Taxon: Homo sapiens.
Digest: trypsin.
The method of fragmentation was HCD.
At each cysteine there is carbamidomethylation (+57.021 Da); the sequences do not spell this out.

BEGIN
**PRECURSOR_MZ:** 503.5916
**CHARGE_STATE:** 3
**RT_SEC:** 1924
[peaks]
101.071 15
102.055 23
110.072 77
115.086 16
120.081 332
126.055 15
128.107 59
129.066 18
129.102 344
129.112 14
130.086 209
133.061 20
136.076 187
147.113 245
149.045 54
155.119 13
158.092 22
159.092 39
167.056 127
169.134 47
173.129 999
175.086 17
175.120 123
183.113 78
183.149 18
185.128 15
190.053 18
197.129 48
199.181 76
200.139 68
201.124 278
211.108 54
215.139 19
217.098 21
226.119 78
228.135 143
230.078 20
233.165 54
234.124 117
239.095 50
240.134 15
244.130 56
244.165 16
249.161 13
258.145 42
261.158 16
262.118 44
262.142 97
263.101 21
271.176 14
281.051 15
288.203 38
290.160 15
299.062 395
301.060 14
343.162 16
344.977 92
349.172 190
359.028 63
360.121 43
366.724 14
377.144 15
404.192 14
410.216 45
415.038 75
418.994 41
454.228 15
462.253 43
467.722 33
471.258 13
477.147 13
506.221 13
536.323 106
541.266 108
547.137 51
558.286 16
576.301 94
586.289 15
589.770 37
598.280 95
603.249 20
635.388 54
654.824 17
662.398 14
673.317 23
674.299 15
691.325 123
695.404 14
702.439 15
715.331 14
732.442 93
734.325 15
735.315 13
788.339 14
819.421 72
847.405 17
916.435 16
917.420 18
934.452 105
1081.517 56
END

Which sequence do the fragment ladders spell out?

Given a precursor m/z of 503.5916 and a charge of 3+, the neutral mass equals 1507.753 Da.

Reading the y ions from the C-terminus, with water plus a proton (19.018) as the start:
y1 147.113: +128.095 = K
y2 262.142: +115.029 = D
y3 349.172: +87.030 = S
y4 462.253: +113.081 = L/I
y5 576.301: +114.048 = N
y6 691.325: +115.024 = D
y7 819.421: +128.096 = K
y8 934.452: +115.031 = D
y9 1081.517: +147.065 = F
The last y ion falls 427.24 short of MH+, which corresponds to an unresolved gap

Putting the steps together: [427.24 Da]FDKDNLSDK. This is not a full sequence. L = Leu or Ile.

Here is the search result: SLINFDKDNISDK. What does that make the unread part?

SLIN accounts for the 427.24 gap (calc. 427.243).
Its calculated mass is 1507.752 Da, and the precursor gives 1507.753.

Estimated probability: 99%
Annotation:
120.081  imm. F
129.102  y1-H2O
130.086  y1-NH3
147.113  y1
173.129  a2
183.113  b2-H2O
200.139  internal IN-CO
201.124  b2
228.135  internal IN
230.078  internal DN
234.124  internal NF-CO
244.130  y2-H2O
262.118  internal NF
262.142  y2
263.101  internal FD
343.162  internal DNI
349.172  y3
377.144  internal NFD
410.216  y7²⁺
462.253  y4
467.722  y8²⁺
471.258  internal KDNI
506.221  internal FDKD
541.266  y9²⁺
558.286  b5-NH3
576.301  y5
589.770  y10-NH3²⁺
598.280  y10²⁺
654.824  y11²⁺
673.317  b6-NH3
674.299  y6-NH3
691.325  y6
819.421  y7
916.435  b8-NH3
917.420  y8-NH3
934.452  y8
1081.517  y9